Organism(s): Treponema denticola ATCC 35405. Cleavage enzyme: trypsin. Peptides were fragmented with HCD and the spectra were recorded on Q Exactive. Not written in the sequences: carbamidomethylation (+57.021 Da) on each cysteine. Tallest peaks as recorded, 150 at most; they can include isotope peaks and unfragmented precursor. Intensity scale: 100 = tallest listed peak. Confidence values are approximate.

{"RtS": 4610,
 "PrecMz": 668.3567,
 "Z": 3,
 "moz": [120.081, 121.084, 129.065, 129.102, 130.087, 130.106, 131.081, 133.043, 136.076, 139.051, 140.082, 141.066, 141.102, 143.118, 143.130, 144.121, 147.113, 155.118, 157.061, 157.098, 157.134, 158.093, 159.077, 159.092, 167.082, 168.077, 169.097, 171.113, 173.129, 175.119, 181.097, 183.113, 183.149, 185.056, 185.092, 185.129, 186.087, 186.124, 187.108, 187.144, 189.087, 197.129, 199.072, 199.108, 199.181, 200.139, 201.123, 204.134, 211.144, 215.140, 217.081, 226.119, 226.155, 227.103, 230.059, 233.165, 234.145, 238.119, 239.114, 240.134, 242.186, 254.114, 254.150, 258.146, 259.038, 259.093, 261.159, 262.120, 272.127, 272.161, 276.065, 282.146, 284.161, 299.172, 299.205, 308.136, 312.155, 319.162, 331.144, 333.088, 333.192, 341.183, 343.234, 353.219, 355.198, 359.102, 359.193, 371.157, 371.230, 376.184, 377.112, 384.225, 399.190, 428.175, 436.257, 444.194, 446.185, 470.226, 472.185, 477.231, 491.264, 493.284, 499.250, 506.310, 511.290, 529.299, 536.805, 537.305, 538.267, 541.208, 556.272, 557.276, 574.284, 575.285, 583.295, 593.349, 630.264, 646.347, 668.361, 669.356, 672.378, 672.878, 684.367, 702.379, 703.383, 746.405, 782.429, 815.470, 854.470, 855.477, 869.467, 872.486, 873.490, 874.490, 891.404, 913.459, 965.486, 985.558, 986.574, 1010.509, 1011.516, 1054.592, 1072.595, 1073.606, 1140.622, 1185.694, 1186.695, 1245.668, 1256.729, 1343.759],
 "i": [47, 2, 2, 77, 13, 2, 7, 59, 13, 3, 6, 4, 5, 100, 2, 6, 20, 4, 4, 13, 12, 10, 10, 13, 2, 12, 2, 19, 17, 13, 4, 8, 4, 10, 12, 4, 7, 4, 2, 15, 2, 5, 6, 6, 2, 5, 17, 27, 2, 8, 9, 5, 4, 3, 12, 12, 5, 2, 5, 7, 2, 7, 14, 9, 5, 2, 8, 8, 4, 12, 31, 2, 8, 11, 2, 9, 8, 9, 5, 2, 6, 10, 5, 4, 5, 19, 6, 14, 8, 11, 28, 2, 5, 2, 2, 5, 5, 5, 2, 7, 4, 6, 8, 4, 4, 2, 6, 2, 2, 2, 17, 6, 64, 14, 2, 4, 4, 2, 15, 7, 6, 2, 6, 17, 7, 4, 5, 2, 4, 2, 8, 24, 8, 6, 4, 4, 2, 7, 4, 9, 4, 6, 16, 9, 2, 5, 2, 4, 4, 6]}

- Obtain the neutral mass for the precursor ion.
  (m/z − 1.00728) × 3 = 2002.048 Da.

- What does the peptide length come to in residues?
  Its length is 20 residues.

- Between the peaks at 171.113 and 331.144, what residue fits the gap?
  For a gap of 160.031, the match is cysteine (C) with carbamidomethylation, with residue mass 160.031.

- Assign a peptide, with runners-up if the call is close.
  {"GICDTLSALSLGIKPTGN[Deamidated]GK": "firm"}

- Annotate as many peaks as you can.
  147.113  y1
204.134  y2
319.162  y3
376.184  y4
477.231  y5
574.284  y6
702.379  y7
815.470  y8
872.486  y9
985.558  y10
493.284  y10++
1072.595  y11
536.805  y11++
1185.694  y12
593.349  y12++
1256.729  y13
1343.759  y14
672.378  y14++
171.113  b2
331.144  b3
129.102  y1-H2O
130.087  y1-NH3
186.124  y2-H2O
187.108  y2-NH3
556.272  y6-H2O
684.367  y7-H2O
854.470  y9-H2O
1054.592  y11-H2O
143.118  a2
240.134  internal SLG-H2O
254.150  internal LSA-H2O
258.146  internal SLG
272.161  internal LSA
359.102  internal CDT-H2O
359.193  internal SALS
371.157  internal PTGN[Deamidated]
371.230  internal LSLG
377.112  internal CDT
384.225  internal KPTG
133.043  imm C(cam)
130.106  y1-H2O M+1
144.121  a2 M+1
537.305  y11++ M+1
557.276  y6-H2O M+1
575.285  y6 M+1
672.878  y14++ M+1
703.383  y7 M+1
855.477  y9-H2O M+1
873.490  y9 M+1
874.490  y9 M+2
1073.606  y11 M+1
1186.695  y12 M+1

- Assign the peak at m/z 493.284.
  m/z 493.284 represents y10++, namely the last 10 residues (LGIKPTGNGK), charge 2+.

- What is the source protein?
  Modulator of DNA gyrase family protein (TDE_1309, Q73N47), residues 327 to 346.